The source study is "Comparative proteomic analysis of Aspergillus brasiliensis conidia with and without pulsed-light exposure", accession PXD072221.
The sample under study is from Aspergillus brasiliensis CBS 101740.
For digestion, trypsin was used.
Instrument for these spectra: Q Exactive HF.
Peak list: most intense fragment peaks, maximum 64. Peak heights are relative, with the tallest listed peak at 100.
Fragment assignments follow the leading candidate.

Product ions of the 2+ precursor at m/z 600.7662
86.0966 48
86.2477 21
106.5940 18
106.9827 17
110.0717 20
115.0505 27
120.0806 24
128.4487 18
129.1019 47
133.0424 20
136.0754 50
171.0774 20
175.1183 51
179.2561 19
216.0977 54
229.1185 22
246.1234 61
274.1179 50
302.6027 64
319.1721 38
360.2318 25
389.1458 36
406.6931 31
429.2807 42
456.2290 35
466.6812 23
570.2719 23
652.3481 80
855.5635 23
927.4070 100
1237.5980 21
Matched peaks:
mz,ion
175.12,y1
319.17,y3
456.23,y4
652.35,y6
406.69,y7++
927.41,y8
274.12,b2
389.15,b3
246.12,a2
110.07,immonium H
133.04,immonium C(cam)
Assignment: SWDC(+57.02)PVHGSR
Posterior probability: 99%
Modified residues: carbamidomethylation on C4 | Elemental formula: C50H73N17O16S | Calculated monoisotopic mass: 1199.5142 Da | Share of listed intensity explained: 46% | Source protein: Rieske domain-containing protein (ASPBRDRAFT_43625, A0A1L9UKJ0) | Measured neutral mass: 1199.518 Da